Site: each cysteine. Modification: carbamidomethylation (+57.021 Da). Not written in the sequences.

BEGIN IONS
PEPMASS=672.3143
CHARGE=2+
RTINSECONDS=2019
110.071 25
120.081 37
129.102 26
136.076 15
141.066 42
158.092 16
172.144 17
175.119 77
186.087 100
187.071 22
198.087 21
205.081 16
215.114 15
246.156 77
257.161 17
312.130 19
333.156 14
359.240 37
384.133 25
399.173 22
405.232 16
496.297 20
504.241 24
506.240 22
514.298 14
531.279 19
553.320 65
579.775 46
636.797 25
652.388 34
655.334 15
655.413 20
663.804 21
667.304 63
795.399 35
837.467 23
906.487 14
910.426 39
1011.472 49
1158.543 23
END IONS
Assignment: ANFTDKYEEAR (very strong)
Mass error: -1.0 ppm | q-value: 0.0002 | Order not fixed by the main ion series: none
Identified fragments: 120.081 [immonium F]; 136.076 [immonium Y]; 158.092 [a2+]; 175.119 [y1+]; 186.087 [b2+]; 246.156 [y2+]; 333.156 [b3+]; 504.241 [y4+]; 506.240 [y8++]; 579.775 [y9++]; 636.797 [y10++]; 663.804 [parent-NH3++]; 667.304 [y5+]; 795.399 [y6+]; 910.426 [y7+]; 1011.472 [y8+]; 1158.543 [y9+]

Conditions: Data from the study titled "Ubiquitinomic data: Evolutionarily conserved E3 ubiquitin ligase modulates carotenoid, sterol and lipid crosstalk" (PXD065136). The sample derives from Phaffia rhodozyma. Sample details: strain: CBS 6938; genotype: wild type; material: cells; time: 12 h culture; extract: K-ε-GG ubiquitin remnant peptide enrichment. Digestion: trypsin. Which instrument and fragmentation? Q Exactive HF-X and HCD.